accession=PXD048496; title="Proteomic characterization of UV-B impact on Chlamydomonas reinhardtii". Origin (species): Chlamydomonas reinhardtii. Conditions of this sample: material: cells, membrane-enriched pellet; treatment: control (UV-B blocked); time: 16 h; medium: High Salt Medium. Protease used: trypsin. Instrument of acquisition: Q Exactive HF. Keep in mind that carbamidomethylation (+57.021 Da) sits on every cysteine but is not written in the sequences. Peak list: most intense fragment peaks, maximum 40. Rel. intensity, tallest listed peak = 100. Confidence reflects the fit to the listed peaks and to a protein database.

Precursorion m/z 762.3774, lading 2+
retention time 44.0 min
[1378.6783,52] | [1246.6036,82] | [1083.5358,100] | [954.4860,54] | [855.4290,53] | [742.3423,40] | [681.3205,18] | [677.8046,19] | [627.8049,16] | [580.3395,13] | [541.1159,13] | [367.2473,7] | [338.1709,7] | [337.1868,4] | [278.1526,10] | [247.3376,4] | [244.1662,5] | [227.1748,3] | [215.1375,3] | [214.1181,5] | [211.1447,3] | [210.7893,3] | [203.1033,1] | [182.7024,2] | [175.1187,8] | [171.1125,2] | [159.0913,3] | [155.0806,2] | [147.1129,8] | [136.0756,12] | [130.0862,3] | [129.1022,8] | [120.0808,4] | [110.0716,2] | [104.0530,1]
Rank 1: (+27.99)-SINRDQLVEYMK
Estimated probability: 0.80
Also possible: something unlisted (0.20)
Precursor neutral mass: 1522.740 Da
Ions assigned:
- 104.0530: Imm-M
- 129.1022: y1-H2O
- 130.0862: y1-NH3
- 136.0756: Imm-Y
- 147.1129: y1
- 278.1526: y2
- 742.3423: b6
- 855.4290: b7
- 954.4860: b8
- 1083.5358: b9
- 1246.6036: b10